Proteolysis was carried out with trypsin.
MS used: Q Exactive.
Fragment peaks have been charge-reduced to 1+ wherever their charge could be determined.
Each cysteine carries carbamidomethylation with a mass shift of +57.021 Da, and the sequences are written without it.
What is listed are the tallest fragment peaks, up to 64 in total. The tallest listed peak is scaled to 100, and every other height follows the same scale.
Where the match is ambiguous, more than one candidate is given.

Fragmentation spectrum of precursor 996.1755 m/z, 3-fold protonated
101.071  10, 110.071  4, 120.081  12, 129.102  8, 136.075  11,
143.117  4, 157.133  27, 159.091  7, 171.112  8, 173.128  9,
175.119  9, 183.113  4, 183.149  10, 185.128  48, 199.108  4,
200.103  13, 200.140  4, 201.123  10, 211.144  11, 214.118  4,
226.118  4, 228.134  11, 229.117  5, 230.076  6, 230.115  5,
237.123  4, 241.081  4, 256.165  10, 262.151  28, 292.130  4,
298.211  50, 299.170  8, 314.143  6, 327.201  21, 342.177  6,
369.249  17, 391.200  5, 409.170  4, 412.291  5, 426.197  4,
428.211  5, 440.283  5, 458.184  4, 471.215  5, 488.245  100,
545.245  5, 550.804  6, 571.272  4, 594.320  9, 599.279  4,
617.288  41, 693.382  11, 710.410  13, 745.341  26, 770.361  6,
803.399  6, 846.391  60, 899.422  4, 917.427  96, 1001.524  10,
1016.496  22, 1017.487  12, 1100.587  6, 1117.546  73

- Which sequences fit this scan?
  AILAAGNVQYVAQVEDNITVATQEPESR
ID confidence: high

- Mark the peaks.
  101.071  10 imm. Q, 110.071  4 ?, 120.081  12 ?, 129.102  8 ?, 136.075  11 imm. Y,
143.117  4 int(VA-CO), 157.133  27 a2, 159.091  7 ?, 171.112  8 int(VA), 173.128  9 int(TV-CO),
175.119  9 y1, 183.113  4 int(TV-H2O), 183.149  10 ?, 185.128  48 b2, 199.108  4 ?,
200.103  13 int(AQ), 200.140  4 int(VQ-CO), 201.123  10 int(TV), 211.144  11 ?, 214.118  4 int(NV),
226.118  4 ?, 228.134  11 int(VQ), 229.117  5 int(VE), 230.076  6 int(DN), 230.115  5 int(TQ),
237.123  4 ?, 241.081  4 ?, 256.165  10 int(LAA), 262.151  28 y2, 292.130  4 int(QY),
298.211  50 b3, 299.170  8 int(VAQ), 314.143  6 int(AAGN), 327.201  21 ?, 342.177  6 int(NVQ),
369.249  17 b4, 391.200  5 ?, 409.170  4 ?, 412.291  5 a5, 426.197  4 ?,
428.211  5 int(AQVE), 440.283  5 b5, 458.184  4 int(VEDN), 471.215  5 y4-NH3, 488.245  100 y4,
545.245  5 ?, 550.804  6 ?, 571.272  4 ?, 594.320  9 b7-NH3, 599.279  4 y5-H2O,
617.288  41 y5, 693.382  11 b8-NH3, 710.410  13 b8, 745.341  26 y6, 770.361  6 ?,
803.399  6 ?, 846.391  60 y7, 899.422  4 y8-H2O, 917.427  96 y8, 1001.524  10 b10,
1016.496  22 y9, 1017.487  12 ?, 1100.587  6 ?, 1117.546  73 y10

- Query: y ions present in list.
  y1, y2, y4, y5, y6, y7, y8, y9 and y10.